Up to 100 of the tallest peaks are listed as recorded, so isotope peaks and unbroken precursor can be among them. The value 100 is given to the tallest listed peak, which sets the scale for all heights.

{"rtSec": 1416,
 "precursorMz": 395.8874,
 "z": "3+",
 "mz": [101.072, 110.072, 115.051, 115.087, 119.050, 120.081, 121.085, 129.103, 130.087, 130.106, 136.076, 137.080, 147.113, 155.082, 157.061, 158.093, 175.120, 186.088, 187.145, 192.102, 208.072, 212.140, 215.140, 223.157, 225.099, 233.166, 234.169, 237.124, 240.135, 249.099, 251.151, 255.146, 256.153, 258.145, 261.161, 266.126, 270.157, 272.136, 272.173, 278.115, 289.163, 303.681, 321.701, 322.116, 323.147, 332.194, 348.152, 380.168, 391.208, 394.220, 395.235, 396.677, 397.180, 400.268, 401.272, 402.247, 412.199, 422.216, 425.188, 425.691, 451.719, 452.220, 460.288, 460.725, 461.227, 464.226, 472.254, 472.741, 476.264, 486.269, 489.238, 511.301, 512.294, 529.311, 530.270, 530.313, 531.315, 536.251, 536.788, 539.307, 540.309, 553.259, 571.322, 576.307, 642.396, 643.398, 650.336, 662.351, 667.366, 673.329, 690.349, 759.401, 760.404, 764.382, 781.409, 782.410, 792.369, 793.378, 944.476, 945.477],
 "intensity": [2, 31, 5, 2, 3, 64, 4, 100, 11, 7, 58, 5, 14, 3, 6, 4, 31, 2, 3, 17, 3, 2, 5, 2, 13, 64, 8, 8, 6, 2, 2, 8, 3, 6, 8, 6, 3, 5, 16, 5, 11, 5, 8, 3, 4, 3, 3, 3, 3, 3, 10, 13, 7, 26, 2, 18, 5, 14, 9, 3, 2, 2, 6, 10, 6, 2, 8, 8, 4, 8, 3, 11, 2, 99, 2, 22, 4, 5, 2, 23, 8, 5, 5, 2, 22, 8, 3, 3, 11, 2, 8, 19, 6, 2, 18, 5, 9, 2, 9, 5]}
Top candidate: LKYNQHINR 0.99
Mods: none | Theoretical neutral mass: 1184.6414 Da | Mass error: -0.9 ppm | Matched intensity: 25% | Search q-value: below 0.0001 | Species: Homo sapiens | Neutral mass: 1184.640 Da | Residues the ladder does not order: none
Interpreted peaks:
101.072: imm(Q)
110.072: imm(H)
136.076: imm(Y)
137.080: imm(Y) iso1
158.093: y1-NH3
175.120: y1
270.157: y4^2
272.136: y2-NH3
289.163: y2
380.168: int(NQH)
391.208: y6^2
402.247: y3
464.226: y7-NH3^2
472.741: y7^2
536.788: y8^2
539.307: y4
540.309: y4 iso1
650.336: y5-NH3
667.366: y5
764.382: y6-NH3
781.409: y6
782.410: y6 iso1
944.476: y7
945.477: y7 iso1

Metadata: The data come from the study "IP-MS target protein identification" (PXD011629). enzyme=trypsin. The method of fragmentation was HCD.